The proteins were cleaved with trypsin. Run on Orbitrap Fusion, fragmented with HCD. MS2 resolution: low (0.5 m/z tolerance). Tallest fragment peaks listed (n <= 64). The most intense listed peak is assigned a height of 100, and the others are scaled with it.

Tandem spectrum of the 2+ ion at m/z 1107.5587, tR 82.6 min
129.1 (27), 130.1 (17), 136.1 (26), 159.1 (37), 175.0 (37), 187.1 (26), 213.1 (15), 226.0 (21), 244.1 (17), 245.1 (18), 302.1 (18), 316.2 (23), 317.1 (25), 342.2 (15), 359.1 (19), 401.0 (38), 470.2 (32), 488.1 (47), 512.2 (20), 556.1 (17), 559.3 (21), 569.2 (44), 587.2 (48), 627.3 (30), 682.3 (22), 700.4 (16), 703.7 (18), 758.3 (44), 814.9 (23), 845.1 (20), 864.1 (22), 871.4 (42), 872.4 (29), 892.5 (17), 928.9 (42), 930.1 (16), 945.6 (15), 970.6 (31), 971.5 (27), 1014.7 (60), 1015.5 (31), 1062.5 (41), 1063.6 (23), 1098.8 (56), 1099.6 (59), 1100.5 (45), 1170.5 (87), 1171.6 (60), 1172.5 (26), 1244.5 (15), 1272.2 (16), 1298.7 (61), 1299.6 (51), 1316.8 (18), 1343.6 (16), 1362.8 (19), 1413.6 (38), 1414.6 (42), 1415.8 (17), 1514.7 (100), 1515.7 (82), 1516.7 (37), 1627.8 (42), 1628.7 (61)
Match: SVGDEVITDKAEVLMFYAAR
Reliability: near certain, 99%
Elemental formula: C98H156N24O32S | Calculated monoisotopic mass: 2213.1038 Da | Precursor mass error: -0.4 ppm | Matched intensity: 71% | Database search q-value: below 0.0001 | Neutral mass: 2213.103 Da
Peak identities:
Imm-Y	136.1
a2	159.1
y1	175.0
b2	187.1
b3-18	226.0
b3	244.1
y3	317.1
b4	359.1
b5-18	470.2
b5	488.1
a6	559.3
b6-18	569.2
b6	587.2
y5	627.3
b7-18	682.3
b7	700.4
y6	758.3
y14^2	814.9
y15^2	864.1
y7	871.4
y7 13C	872.4
y16^2	928.9
y8	970.6
y18^2	1014.7
p-18^2	1098.8
y9	1099.6
y9 13C	1100.5
y10	1170.5
y10 13C	1171.6
b12	1244.5
y11	1298.7
y11 13C	1299.6
b13	1343.6
y12	1413.6
y12 13C	1414.6
y13	1514.7
y13 13C	1515.7
y14	1627.8